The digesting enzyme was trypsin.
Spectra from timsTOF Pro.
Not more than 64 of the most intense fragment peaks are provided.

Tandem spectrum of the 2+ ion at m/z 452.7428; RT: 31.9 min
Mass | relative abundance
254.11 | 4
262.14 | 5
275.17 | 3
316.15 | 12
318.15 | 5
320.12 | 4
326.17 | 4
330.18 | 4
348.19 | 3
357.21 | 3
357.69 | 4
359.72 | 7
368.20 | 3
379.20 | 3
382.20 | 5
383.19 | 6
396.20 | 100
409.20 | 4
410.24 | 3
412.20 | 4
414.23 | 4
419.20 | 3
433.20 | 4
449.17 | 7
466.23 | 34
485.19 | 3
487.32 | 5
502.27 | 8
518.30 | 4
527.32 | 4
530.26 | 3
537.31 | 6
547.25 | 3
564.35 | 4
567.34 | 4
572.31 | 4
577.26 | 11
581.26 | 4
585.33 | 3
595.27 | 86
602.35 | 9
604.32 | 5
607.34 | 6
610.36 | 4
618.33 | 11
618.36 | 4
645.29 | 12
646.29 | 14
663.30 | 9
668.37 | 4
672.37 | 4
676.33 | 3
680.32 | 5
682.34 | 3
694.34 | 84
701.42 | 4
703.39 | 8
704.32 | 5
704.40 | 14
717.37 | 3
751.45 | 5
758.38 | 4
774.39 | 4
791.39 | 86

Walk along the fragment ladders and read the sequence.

Converting the precursor at m/z 452.7428 (2+) to neutral mass gives 903.471 Da.

With water plus a proton (19.018) as the starting point, the y ladder from the C-terminus reads:
y2 262.14: +243.12 = a gap consistent with D + K, or R + S
y3 409.20: +147.06 = F
y4 466.23: +57.03 = G
y5 595.27: +129.04 = E
y6 694.34: +99.07 = V
y7 791.39: +97.05 = P
Last y ion to whole peptide (MH+): 113.09 = L/I

Sequence with mass gaps: LPVEGF(243.12 Da). L = Leu or Ile.

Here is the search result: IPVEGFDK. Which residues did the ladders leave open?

Gap 243.12 -> DK (243.122)
Peptide mass: 903.470 Da (calculated).

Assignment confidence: 0.99
Fragment matches: 262.14 y(2), 383.19 int(PVEG), 396.20 y(7)²⁺, 409.20 y(3), 449.17 int(EGFD), 466.23 y(4), 530.26 int(PVEGF), 577.26 y(5)-H2O, 595.27 y(5), 645.29 int(PVEGFD), 676.33 y(6)-H2O, 694.34 y(6), 791.39 y(7)